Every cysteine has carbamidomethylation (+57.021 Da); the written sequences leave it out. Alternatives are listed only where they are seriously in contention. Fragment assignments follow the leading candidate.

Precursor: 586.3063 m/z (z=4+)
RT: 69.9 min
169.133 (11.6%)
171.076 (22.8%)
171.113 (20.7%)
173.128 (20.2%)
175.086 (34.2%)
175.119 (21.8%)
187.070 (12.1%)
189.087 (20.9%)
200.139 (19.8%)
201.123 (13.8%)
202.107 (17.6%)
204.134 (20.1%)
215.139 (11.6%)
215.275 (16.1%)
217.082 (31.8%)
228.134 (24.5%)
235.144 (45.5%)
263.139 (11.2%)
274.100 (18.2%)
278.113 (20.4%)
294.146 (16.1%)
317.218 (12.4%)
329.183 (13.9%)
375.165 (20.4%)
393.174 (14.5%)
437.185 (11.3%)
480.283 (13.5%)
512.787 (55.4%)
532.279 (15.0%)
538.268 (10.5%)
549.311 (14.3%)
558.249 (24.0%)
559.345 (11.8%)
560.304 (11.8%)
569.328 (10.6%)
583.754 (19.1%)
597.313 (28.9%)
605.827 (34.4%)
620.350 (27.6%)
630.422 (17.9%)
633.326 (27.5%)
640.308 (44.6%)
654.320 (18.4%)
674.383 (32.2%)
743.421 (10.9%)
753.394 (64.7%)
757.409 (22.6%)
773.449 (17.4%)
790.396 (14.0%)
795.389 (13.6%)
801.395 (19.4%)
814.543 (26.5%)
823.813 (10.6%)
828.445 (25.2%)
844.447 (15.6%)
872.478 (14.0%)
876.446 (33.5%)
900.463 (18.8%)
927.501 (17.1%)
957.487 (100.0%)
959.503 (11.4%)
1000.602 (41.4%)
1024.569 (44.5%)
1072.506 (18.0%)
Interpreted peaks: 294.146 = y2, 633.326 = y5, 876.446 = y15²⁺, 263.139 = b2, 569.328 = y5-CH4SO, 844.447 = y15-CH4SO²⁺, 790.396 = b14-NH3²⁺, 959.503 = b17-H2O²⁺, 235.144 = a2
Proposed peptides:
1. VYNLTPFLHYHPGGIPEIM(ox)K (60%)
Precursor neutral mass: 2341.196 Da
Probably co-isolated: TDGFLCYLGK, charge 2, m/z 587.28; its peaks: 204.134 = y2, 217.082 = b2, 317.218 = y3, 480.283 = y4, 640.308 = y5, 753.394 = y6, 900.463 = y7, 957.487 = y8

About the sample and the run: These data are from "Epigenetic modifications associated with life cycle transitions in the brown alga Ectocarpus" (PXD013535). The specimen is from Ectocarpus siliculosus. Conditions of this sample: strain: Ec32; material: histones from isolated nuclei; extract: acid-extracted histones, SDS-PAGE gel band, protease digest. Enzymatic digestion was performed using trypsin. Instrument used: Q Exactive HF-X. Fragmentation used: HCD.